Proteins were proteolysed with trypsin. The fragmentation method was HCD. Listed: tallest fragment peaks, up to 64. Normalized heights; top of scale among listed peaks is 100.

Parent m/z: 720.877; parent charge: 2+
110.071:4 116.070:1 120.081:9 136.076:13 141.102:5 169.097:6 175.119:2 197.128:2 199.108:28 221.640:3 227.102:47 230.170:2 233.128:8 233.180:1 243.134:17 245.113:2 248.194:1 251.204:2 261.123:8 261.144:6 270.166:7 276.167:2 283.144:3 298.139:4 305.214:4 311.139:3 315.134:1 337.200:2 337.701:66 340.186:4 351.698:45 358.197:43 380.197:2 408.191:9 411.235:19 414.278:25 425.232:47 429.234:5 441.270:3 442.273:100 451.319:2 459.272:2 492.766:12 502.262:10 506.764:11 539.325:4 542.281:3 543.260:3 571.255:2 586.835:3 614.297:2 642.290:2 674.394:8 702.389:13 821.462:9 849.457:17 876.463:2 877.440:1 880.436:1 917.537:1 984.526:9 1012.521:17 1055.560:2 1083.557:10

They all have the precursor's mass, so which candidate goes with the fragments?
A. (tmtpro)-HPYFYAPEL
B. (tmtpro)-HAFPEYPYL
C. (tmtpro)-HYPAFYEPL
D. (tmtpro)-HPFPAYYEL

Pick A, (tmtpro)-HPYFYAPEL. Tally of matched b and y ions: 12 for A, 1 for B, 5 for C and 3 for D.

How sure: near certain
Explained peaks: 261.144 [y2 +EL], 358.197 [y3 +P], 429.234 [y4 +A], 442.273 [b1 +(tmtpro)-H], 539.325 [b2 +P], 702.389 [b3 +Y], 849.457 [b4 +F], 425.232 [b4^2], 1012.521 [b5 +Y], 506.764 [b5^2], 1083.557 [b6 +A], 542.281 [b6^2], 243.134 [y2-18], 340.186 [y3-18], 414.278 [a1], 674.394 [a3], 821.462 [a4], 984.526 [a5], 1055.560 [a6], 141.102 [int AP-28], 169.097 [int AP], 199.108 [int PE-28], 227.102 [int PE], 233.128 [int PY-28], 261.123 [int PY], 283.144 [int YF-28], 298.139 [int APE], 311.139 [int YF], 408.191 [int PYF], 571.255 [int PYFY], 642.290 [int PYFYA], 110.071 [immonium H], 120.081 [immonium F], 136.076 [immonium Y], 305.214 [cleaved tag]